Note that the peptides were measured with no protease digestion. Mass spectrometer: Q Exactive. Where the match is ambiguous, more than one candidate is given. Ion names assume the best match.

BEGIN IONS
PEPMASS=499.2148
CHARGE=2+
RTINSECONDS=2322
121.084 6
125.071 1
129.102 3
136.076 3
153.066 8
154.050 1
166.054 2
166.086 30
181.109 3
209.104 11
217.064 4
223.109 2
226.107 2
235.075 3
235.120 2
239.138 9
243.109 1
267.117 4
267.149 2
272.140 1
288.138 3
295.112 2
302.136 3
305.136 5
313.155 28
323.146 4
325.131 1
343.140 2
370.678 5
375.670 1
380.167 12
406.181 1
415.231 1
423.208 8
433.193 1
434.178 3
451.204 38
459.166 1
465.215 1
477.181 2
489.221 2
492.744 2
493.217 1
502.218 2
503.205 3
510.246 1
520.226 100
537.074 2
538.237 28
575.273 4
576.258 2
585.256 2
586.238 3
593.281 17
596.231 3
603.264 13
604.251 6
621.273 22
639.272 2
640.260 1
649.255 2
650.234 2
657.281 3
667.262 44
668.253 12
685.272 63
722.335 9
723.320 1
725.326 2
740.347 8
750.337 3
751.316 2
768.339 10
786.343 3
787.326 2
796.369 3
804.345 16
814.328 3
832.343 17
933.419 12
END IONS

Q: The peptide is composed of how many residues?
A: 9 residues long.

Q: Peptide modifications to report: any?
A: Yep: oxidation on M7.

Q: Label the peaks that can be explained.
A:
  166.086 y1
  313.155 y2
  209.104 b2
  323.146 b3
  380.167 b4
  451.204 b5
  226.107 b5++
  538.237 b6
  685.272 b7
  343.140 b7++
  832.343 b8
  725.326 y7-CH4SO
  305.136 b3-H2O
  433.193 b5-H2O
  434.178 b5-NH3
  520.226 b6-H2O
  621.273 b7-CH4SO
  667.262 b7-H2O
  768.339 b8-CH4SO
  814.328 b8-H2O
  181.109 a2
  423.208 a5
  657.281 a7
  804.345 a8
  217.064 internal-SM[Oxidation]-H2O
  235.075 internal-SM[Oxidation]
  243.109 internal-ANG
  267.117 internal-M[Oxidation]F-CO
  295.112 internal-M[Oxidation]F

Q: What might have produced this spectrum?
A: HANGASM[Oxidation]FF
Estimated probability: 99%

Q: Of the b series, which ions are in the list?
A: b2, b3, b4, b5, b6, b7 and b8.

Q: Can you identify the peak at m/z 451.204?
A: The peak at m/z 451.204 is the ion b5, which here means the first 5 residues (HANGA), charge 1+.

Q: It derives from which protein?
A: Cytochrome b (MT-CYB, P00156), residues 83 to 91.

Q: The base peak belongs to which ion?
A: Assignment for m/z 520.226: b6-H2O, i.e. the first 6 residues (HANGAS), charge 1+ after loss of water.